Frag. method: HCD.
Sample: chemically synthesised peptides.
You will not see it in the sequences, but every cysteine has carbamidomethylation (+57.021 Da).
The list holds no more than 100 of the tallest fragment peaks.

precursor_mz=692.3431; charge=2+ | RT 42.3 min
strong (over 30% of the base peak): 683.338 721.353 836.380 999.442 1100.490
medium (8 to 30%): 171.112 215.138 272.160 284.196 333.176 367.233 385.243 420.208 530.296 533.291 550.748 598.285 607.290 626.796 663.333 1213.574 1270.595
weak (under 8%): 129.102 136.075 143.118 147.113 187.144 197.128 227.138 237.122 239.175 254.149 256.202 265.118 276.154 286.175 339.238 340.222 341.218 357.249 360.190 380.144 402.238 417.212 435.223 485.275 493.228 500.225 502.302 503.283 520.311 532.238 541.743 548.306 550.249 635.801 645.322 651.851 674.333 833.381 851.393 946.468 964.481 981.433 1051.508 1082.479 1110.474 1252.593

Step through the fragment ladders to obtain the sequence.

In neutral form, the 2+ precursor at m/z 692.3431 has a mass of 1382.672 Da.

The y-ion series, read from the C-terminus, with a start of 19.018 (water plus a proton):
y1 147.113: +128.095 = K
y2 276.154: +129.041 = E
y3 333.176: +57.022 = G
y4 420.208: +87.032 = S
y5 533.291: +113.083 = L/I
y7 721.353: +188.062 = a mass that would fit G + M, or S + T
y8 836.380: +115.027 = D
y9 999.442: +163.062 = Y
y10 1100.490: +101.048 = T
y11 1213.574: +113.084 = L/I
y12 1270.595: +57.021 = G
Going from the last y ion to the whole peptide (MH+): 113.08 = L/I

b series read N-terminus first; origin at a proton (1.007):
b2 171.112: +170.105 = a mass that would fit A + V, or G + L/I
b3 284.196: +113.084 = L/I
b4 385.243: +101.047 = T
b5 548.306: +163.063 = Y
b6 663.333: +115.027 = D
b8 851.393: +188.060 = a mass that would fit G + M, or S + T
b9 964.481: +113.088 = L/I
b10 1051.508: +87.027 = S
Delta (MH+ - H2O - last b): 314.16 = a mass that would fit K + W

Combined: LGLTYD(188.060 Da)LSGEK. These steps give only the mass of each gap. L = Leu or Ile.

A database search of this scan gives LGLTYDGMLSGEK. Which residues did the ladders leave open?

- GM: calculated 188.062, observed 188.060
Calculated mass 1382.675 Da; observed 1382.672 Da.

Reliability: 0.99
Identified fragments:
129.102: y1-H2O
136.075: immonium Y
143.118: a2
147.113: y1
171.112: b2
187.144: internal-LT-CO
197.128: internal-LT-H2O
215.138: internal-LT
237.122: internal-TY-CO
254.149: internal-GLT-H2O
256.202: a3
265.118: internal-TY
272.160: internal-GLT
276.154: y2
284.196: b3
333.176: y3
357.249: a4
367.233: b4-H2O
380.144: internal-TYD
385.243: b4
420.208: y4
435.223: internal-GLTY
493.228: internal-LTYD
500.225: y9²⁺
520.311: a5
530.296: b5-H2O
533.291: y5
541.743: y10-H2O²⁺
548.306: b5
550.748: y10²⁺
598.285: y11-H2O²⁺
607.290: y11²⁺
626.796: y12-H2O²⁺
635.801: y12²⁺
645.322: b6-H2O
663.333: b6
683.338: prec-H2O²⁺
721.353: y7
833.381: b8-H2O
836.380: y8
851.393: b8
946.468: b9-H2O
964.481: b9
981.433: y9-H2O
999.442: y9
1051.508: b10
1082.479: y10-H2O
1100.490: y10
1213.574: y11
1252.593: y12-H2O
1270.595: y12